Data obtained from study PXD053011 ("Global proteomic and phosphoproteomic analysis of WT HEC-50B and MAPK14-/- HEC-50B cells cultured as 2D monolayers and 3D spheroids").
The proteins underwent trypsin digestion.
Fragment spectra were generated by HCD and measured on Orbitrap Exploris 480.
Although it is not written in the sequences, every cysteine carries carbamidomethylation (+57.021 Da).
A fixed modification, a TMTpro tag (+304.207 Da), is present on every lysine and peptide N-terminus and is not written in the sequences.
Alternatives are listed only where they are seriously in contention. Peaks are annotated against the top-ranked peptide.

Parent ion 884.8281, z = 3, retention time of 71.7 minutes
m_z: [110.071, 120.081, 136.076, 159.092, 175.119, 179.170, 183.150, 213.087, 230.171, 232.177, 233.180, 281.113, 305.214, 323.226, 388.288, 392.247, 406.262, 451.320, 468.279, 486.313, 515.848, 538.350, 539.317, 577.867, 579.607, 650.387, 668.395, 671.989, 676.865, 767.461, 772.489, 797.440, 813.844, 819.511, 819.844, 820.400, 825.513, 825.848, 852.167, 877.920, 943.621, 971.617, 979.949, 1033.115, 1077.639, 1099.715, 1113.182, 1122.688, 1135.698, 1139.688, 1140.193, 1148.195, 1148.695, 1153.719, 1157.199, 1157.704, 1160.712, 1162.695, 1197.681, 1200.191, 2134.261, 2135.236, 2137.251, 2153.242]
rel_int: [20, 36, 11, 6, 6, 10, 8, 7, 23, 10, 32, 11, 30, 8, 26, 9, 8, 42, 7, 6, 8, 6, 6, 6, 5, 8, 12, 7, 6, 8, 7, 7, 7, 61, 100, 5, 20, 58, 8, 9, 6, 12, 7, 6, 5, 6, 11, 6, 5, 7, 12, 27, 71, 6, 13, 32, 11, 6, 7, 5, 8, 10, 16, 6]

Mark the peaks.
451.320: y1 +K | 515.848: y3²⁺ +FK | 1197.681: y4 +S[Phospho] | 392.247: b1 +S | 539.317: b2 +F | 971.617: b3 +K | 486.313: b3²⁺ | 1099.715: y4-H3PO4 | 1153.719: b5-H3PO4 | 943.621: a3 | 852.167: precursor-H3PO4³⁺ | 120.081: imm. F | 305.214: cleaved tag

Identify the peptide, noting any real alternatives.
SFKLS[Phospho]GFS[Phospho]FKK [0.99]